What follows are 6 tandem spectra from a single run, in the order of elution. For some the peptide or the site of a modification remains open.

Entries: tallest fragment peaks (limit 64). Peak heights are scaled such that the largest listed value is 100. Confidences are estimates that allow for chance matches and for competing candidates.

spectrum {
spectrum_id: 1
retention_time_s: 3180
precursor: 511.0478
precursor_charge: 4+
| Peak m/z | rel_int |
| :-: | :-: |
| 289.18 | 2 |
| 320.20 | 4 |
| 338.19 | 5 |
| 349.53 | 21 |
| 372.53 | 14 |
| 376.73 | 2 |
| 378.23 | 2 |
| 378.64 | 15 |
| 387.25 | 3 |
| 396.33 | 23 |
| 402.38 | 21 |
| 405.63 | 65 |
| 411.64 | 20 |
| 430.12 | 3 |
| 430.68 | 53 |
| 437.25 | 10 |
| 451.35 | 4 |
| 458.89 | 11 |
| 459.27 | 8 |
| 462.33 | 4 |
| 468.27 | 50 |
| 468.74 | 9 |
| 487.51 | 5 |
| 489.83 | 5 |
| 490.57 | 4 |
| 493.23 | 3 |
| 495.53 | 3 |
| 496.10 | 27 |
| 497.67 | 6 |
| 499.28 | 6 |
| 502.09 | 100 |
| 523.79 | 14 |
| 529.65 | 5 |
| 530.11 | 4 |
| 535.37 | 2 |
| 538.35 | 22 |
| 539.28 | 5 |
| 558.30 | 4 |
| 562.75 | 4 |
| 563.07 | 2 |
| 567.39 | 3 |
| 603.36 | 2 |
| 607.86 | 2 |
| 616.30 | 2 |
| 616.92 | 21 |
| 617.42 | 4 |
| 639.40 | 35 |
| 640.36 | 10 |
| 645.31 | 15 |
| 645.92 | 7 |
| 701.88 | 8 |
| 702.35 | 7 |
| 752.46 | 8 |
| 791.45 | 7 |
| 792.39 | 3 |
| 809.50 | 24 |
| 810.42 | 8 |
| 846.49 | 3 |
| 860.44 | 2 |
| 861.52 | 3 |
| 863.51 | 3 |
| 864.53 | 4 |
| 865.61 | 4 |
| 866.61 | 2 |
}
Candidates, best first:
- (tmtpro)-HK(tmtpro)GDSVGLTTVYR: 99%
Formula: C78[13C]14H151N21[15N]4O26
Precursor mass error: +0.4 ppm
Intensity explained: 64%
Bond coverage: 7 of 12
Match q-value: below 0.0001
Assigned peaks: {"338.19": "y2", "437.25": "y3", "538.35": "y4", "639.40": "y5", "376.73": "y6++", "809.50": "y7", "405.63": "y7++", "523.79": "b4++", "616.92": "b6++", "411.64": "b6+++", "645.31": "b7++", "430.68": "b7+++", "468.27": "b8+++", "502.09": "b9+++", "396.33": "y7-H2O++", "539.28": "y4 isotope", "640.36": "y5 isotope", "810.42": "y7 isotope"}

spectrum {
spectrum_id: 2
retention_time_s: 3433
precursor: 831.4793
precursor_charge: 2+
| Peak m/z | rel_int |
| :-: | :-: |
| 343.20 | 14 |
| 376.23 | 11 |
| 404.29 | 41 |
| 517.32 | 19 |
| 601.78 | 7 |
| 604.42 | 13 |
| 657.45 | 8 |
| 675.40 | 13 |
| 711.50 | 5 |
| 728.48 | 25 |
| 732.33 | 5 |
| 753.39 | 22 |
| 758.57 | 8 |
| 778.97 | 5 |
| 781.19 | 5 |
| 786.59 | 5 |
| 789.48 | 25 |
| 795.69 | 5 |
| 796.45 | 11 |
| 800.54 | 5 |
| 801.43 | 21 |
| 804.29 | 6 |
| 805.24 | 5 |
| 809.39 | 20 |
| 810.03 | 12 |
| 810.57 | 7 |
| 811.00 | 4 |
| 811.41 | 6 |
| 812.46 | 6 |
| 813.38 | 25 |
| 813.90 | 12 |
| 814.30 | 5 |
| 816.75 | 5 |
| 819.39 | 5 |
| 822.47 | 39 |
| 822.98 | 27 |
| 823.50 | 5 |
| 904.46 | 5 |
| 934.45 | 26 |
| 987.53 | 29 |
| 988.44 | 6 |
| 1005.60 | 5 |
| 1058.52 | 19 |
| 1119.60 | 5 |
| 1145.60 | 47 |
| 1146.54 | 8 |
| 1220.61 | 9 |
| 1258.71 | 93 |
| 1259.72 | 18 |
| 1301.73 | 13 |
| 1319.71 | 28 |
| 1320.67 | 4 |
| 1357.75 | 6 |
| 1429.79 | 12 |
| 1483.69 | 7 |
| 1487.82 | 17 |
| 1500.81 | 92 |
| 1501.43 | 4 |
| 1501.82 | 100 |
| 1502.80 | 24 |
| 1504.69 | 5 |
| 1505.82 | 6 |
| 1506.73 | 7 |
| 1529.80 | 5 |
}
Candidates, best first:
- (tmtpro)-ASVLREGELIDR: 60%
Assigned peaks: {"987.53": "y8", "376.23": "b1", "675.40": "b4", "1487.82": "b11", "657.45": "b4-H2O", "813.38": "b5-H2O or y7-H2O", "822.47": "precursor-H2O++", "988.44": "y8 isotope"}

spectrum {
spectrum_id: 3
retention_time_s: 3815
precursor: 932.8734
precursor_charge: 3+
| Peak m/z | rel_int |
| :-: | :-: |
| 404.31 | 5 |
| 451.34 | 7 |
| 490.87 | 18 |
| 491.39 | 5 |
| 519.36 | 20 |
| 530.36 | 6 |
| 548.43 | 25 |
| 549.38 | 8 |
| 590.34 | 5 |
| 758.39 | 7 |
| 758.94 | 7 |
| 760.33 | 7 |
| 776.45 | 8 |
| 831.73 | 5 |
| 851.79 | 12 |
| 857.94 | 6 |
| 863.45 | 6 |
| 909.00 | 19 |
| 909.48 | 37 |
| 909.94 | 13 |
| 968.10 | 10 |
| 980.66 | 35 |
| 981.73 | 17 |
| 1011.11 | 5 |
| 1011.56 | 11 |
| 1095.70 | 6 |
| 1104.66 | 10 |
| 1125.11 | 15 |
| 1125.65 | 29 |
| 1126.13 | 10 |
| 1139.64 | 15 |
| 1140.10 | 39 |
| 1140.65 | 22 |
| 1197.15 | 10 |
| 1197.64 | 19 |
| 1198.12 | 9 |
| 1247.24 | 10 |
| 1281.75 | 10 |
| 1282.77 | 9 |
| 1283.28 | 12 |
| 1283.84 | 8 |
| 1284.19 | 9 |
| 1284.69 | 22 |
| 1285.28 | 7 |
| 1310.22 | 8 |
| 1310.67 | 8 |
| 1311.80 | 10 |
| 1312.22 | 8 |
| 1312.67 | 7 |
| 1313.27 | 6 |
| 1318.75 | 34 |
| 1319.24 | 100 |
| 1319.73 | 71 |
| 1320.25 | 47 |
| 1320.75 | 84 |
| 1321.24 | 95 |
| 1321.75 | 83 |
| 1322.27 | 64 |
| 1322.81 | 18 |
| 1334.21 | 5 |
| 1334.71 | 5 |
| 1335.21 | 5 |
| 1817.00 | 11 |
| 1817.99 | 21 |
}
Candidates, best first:
- (tmtpro)-VDAWSGYK(tmtpro)GEDK(tmtpro)PK(tmtpro): 90%
Formula: C103[13C]28H206N22[15N]8O35
Precursor mass error: +0.7 ppm
Intensity explained: 26%
Bond coverage: 11 of 13
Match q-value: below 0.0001
Assigned peaks: {"451.34": "y1", "548.43": "y2", "980.66": "y3", "490.87": "y3++", "1095.70": "y4", "1281.75": "y6", "857.94": "y7++", "1011.56": "y10++", "1140.10": "y12++", "760.33": "y12+++", "1197.64": "y13++", "404.31": "b1", "519.36": "b2", "590.34": "b3", "776.45": "b4", "863.45": "b5", "851.79": "b10++", "1817.00": "b11", "909.00": "b11++", "1125.11": "b12++", "530.36": "y2-H2O", "491.39": "a2", "549.38": "y2 isotope", "981.73": "y3 isotope", "1282.77": "y6 isotope"}

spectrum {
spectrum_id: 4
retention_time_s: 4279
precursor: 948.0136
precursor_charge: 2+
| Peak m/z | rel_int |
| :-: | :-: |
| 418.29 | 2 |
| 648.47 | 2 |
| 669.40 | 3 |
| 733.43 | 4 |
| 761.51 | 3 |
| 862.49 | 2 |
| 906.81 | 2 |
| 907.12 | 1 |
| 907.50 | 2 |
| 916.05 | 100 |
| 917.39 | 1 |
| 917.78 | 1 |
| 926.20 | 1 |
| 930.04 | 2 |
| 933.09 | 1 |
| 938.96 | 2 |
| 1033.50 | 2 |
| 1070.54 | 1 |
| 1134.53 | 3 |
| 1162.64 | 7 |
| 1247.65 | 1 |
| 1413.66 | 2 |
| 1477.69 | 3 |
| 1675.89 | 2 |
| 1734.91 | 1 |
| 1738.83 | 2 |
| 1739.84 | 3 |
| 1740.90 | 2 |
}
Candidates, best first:
- (tmtpro)-LTEITGQDGM(ox)VLAAR: 90%
Formula: C74[13C]7H140N20[15N]2O27S
Precursor mass error: -1.5 ppm
Intensity explained: 14%
Bond coverage: 5 of 14
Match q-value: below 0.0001
Assigned peaks: {"1134.53": "y11", "1477.69": "y14", "418.29": "b1", "648.47": "b3", "761.51": "b4", "862.49": "b5", "1162.64": "b8"}

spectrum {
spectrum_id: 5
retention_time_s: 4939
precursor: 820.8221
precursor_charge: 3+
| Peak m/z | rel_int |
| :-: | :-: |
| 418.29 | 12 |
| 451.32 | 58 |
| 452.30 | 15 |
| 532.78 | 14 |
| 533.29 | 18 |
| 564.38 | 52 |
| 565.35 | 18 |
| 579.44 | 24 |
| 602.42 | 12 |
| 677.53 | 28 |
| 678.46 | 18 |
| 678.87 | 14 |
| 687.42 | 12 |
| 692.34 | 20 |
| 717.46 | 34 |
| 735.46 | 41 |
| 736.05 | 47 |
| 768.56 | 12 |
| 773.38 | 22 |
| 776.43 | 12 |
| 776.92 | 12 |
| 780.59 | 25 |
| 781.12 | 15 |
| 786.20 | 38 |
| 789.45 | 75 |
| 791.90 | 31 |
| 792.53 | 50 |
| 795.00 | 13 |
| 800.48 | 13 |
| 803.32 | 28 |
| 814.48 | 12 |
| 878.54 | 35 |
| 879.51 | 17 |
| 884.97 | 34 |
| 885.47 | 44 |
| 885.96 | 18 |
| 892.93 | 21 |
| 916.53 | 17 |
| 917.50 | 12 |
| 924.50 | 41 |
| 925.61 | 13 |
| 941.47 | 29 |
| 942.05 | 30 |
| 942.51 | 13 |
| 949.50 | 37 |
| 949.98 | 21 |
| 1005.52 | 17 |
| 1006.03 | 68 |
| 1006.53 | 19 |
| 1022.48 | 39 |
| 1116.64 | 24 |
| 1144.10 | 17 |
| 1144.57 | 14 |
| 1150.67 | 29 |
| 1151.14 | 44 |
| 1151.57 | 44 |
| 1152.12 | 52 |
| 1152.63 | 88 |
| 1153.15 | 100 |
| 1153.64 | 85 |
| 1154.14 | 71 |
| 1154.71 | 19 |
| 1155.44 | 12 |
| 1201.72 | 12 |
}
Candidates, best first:
- (tmtpro)-LVK(tmtpro)DEFEIGELQK(tmtpro): 99%
Formula: C94[13C]21H189N19[15N]6O32
Precursor mass error: -0.5 ppm
Intensity explained: 25%
Bond coverage: 8 of 12
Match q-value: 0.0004
Assigned peaks: {"451.32": "y1", "579.44": "y2", "692.34": "y3", "878.54": "y5", "1022.48": "y12++", "418.29": "b1", "949.50": "b3", "532.78": "b4++", "735.46": "b7++", "791.90": "b8++", "885.47": "b10++", "941.47": "b11++", "1006.03": "b12++", "452.30": "y1 isotope", "879.51": "y5 isotope"}

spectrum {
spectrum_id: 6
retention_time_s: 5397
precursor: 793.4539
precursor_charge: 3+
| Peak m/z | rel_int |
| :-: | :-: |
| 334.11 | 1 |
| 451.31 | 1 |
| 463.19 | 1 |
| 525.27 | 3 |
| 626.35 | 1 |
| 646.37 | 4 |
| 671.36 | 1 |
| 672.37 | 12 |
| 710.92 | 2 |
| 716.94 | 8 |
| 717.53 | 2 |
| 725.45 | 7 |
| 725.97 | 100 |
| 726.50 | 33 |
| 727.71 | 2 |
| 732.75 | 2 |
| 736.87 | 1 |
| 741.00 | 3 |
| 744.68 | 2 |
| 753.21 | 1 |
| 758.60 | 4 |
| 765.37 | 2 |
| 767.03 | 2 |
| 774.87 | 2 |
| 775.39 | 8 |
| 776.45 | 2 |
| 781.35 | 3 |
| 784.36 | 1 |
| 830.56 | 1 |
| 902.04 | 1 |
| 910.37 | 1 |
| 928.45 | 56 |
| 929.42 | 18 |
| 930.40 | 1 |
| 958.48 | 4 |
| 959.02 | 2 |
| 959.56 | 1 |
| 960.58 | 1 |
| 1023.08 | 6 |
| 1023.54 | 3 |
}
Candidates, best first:
- (tmtpro)-VVLDVTSK(tmtpro)PPGTIEWE: 90%
Formula: C97[13C]14H178N20[15N]4O32
Precursor mass error: +0.4 ppm
Intensity explained: 65%
Bond coverage: 4 of 15
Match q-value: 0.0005
Assigned peaks: {"928.45": "y8", "775.39": "y11++", "725.97": "b8++", "958.48": "b13++", "1023.08": "b14++", "716.94": "b8-H2O++", "929.42": "y8 isotope"}

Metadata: The origin of the sample is Streptomyces formicae. Experimental condition: material: whole-cell biomass; medium: SFM agar; time: 5 days growth. Proteins were proteolysed with trypsin. Tandem mass spectra were obtained on Orbitrap Eclipse by means of CID fragmentation. Low-resolution MS/MS; allow 0.5 m/z on fragment masses.